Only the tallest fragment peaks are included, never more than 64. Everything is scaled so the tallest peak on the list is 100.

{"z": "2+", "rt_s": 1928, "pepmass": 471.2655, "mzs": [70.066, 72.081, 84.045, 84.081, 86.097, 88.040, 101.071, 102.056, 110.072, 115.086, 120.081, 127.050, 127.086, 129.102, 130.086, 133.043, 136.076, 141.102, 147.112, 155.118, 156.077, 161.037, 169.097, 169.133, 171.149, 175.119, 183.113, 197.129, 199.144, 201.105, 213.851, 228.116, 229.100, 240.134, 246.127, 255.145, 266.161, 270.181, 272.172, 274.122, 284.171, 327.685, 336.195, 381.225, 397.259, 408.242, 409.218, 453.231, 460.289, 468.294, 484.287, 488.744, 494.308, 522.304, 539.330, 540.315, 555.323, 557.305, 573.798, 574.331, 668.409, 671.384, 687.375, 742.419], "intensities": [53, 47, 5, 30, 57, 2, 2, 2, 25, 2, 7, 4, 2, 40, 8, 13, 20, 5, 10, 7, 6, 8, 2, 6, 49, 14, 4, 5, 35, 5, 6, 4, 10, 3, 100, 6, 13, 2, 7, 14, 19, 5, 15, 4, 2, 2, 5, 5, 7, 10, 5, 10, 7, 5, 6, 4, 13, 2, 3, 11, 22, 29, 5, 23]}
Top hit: C[+57.0215]IIASLHK (prob. 99%)
Formula: C41H72N12O11S; Theoretical neutral mass: 940.5164 Da; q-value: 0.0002; Protein: 3'(2'),5'-bisphosphate nucleotidase 1 (DPMN_095402, A0A9D4L9D6); Location: 59-66; Species: Dreissena polymorpha; Order taken from the database: C1-I2
Peak identities: [(84.08, "immonium K-NH3"), (86.10, "immonium L/I"), (110.07, "immonium H"), (129.10, "y1-H2O"), (130.09, "y1-NH3"), (133.04, "a1"), (147.11, "y1"), (246.13, "a2"), (266.16, "y2-H2O"), (274.12, "b2"), (284.17, "y2"), (397.26, "y3"), (409.22, "internal ASLH"), (484.29, "y4"), (555.32, "y5"), (668.41, "y6")]
Probable second peptide in the scan: VVAPNTALR (2+, m/z 470.78): y1 175.12, b2 199.14, b3 270.18, y4 460.29, y5 574.33, y6 671.38, y7 742.42

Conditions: The origin of the sample is Dreissena polymorpha. Enzyme used for proteolysis: trypsin. MS used: Q Exactive HF.